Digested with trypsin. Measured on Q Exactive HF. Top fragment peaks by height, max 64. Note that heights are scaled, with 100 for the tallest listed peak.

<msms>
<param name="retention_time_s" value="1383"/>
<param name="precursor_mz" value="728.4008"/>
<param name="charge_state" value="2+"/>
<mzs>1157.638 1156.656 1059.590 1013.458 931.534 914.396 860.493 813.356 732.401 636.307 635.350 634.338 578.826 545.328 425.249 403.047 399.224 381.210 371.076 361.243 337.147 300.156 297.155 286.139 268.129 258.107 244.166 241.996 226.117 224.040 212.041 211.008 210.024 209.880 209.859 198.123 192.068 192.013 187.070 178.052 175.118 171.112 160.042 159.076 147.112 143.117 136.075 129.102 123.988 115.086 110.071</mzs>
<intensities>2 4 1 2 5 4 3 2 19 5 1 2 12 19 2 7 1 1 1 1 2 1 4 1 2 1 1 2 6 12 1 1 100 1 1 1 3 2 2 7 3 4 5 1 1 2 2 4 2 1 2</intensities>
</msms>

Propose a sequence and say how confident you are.
VAEPQAKPPTVYR
P(correct): 99%

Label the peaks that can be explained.
y6 732.401; y10++ 578.826; y8 931.534; b2 171.112; int. PQA 297.155; y1 175.118; y7 860.493; int. PQAK 425.249; Imm-Y 136.075; y11-H2O++ 634.338; a2 143.117; y5 635.350; y9 1059.590; b3 300.156

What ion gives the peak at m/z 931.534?
m/z 931.534 corresponds to y8, i.e. the last 8 residues (AKPPTVYR), charge 1+.

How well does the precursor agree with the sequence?
The m/z calculates to 728.4014, so the error is -0.8 ppm.

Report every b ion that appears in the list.
b2 and b3.